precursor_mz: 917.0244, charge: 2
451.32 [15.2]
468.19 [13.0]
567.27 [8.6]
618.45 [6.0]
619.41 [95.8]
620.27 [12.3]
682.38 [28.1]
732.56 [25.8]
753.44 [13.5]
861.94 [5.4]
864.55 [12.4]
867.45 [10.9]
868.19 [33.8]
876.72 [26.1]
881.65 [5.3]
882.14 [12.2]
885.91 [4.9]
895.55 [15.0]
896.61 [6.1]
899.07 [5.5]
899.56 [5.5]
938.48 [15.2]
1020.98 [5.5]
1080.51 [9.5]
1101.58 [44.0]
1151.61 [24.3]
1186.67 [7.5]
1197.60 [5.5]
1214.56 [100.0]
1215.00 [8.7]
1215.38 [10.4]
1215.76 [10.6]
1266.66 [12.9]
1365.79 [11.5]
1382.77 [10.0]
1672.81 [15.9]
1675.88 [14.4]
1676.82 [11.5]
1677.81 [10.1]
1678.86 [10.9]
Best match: [TMTpro]-YVDANAYLPAK[TMTpro] (confidence 0.99)
Modifications: a TMTpro tag on the N-terminus and a TMTpro tag on K11; Error: +0.7 ppm; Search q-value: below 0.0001; Precursor neutral mass: 1832.034 Da; Order not shown by the fragments: P9-A10
Fragment assignments: 1214.56 b8, 619.41 y3, 1101.58 b7, 682.38 b3, 732.56 y4, 1151.61 y8, 938.48 b6, 451.32 y1, 895.55 y5, 753.44 b4, 468.19 b1, 1266.66 y9, 620.27 y3 M+1, 1365.79 y10, 867.45 b5, 1382.77 b10, 1080.51 y7, 567.27 b2, 1186.67 a8, 896.61 y5 M+1, 1197.60 b8-NH3

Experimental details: The sample originates from Streptomyces formicae. The sample: material: whole-cell biomass; medium: SFM agar; time: 5 days growth. The protease used was trypsin. Peptides were fragmented with CID and the spectra were recorded on Orbitrap Eclipse. Fragment tolerance: 0.5 m/z.